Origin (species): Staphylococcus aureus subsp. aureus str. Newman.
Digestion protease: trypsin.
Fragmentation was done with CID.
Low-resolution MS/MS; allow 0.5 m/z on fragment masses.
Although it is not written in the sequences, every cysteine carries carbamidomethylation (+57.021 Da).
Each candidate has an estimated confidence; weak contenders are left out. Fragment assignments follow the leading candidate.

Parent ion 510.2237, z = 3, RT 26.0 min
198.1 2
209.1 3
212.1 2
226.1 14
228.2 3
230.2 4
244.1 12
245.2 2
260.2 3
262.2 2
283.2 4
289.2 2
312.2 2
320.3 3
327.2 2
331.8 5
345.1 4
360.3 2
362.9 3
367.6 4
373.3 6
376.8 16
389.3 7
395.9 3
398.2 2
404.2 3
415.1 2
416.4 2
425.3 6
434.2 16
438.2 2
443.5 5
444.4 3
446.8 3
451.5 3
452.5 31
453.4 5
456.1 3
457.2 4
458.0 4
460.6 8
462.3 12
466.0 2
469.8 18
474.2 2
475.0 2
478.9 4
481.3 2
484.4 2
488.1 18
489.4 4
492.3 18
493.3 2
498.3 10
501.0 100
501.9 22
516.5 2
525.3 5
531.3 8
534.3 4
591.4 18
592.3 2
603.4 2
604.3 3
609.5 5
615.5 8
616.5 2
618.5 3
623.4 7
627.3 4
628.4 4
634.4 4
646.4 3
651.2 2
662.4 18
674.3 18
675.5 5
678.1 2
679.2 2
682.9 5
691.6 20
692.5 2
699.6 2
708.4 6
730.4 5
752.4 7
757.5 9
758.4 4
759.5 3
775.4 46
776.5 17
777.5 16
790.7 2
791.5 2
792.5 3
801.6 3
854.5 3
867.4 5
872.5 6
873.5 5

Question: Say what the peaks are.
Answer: {"462.3": "y3", "591.4": "y4", "662.4": "y5", "320.3": "b2", "623.4": "b5", "752.4": "b6", "376.8": "b6 2+", "867.4": "b7", "434.2": "b7 2+", "469.8": "b8 2+", "592.3": "y4 isotope"}

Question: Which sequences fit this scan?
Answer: YRTSDEDAEWEK, confident

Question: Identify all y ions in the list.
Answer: y3, y4 and y5.

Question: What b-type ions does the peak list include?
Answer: b2, b5, b6, b7 and b8.

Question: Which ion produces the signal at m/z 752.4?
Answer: Ion: b6. m/z: 752.4. Corresponds to the first 6 residues (YRTSDE), charge 1+.

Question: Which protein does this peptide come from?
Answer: Pyruvate dehydrogenase E1 component subunit alpha (pdhA, P60089), residues 283 to 294.